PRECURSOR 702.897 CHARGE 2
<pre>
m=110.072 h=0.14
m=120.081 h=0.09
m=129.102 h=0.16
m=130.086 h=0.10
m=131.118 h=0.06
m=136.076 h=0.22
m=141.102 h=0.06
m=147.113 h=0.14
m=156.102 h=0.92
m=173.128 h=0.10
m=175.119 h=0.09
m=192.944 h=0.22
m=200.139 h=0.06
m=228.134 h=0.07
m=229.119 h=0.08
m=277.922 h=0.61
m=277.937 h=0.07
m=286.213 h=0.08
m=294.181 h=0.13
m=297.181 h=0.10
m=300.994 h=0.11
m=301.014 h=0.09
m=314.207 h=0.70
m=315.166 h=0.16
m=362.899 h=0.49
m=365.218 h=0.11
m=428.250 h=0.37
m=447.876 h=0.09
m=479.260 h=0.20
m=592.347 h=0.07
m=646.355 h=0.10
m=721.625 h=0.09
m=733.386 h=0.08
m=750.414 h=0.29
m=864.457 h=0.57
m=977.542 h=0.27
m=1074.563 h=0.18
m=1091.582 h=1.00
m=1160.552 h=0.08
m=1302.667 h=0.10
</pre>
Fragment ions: 147.113 -> y1 +K; 294.181 -> y2 +F; 365.218 -> y3 +A; 479.260 -> y4 +N; 592.347 -> y5 +I; 750.414 -> y7 +GT; 864.457 -> y8 +N; 977.542 -> y9 +L; 1091.582 -> y10 +N; 646.355 -> y11(2+) +K[Lactyl]; 314.207 -> b2 +LK[Lactyl]; 428.250 -> b3 +N; 129.102 -> y1-H2O; 130.086 -> y1-NH3; 733.386 -> y7-NH3; 1074.563 -> y10-NH3; 297.181 -> b2-NH3; 286.213 -> a2; 200.139 -> int. NL-CO; 228.134 -> int. NL; 315.166 -> int. K[Lactyl]N; 120.081 -> Imm-F
Interpretation: LK[Lactyl]NLNGTINAFK, 90%
Intensity explained: 58%
Cleavages seen: 10 of 11
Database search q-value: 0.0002
Residues whose order the peaks leave open: G6-T7

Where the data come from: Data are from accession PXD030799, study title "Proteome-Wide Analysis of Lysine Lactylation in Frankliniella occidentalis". The biological source of the sample is Frankliniella sp. BIOUG14947-G11. Whole thrips ground in liquid nitrogen, urea lysis, TCA precipitation, trypsin digestion, anti-L-lactyllysine antibody immunoaffinity enrichment; nanoLC reversed-phase C18, 60 min gradient, Orbitrap data-dependent MS/MS (HCD). Sample details: material: whole insect; extract: anti-lactyllysine immunoaffinity enrichment. The proteins had been digested by trypsin. Measured on Q Exactive HF (HCD).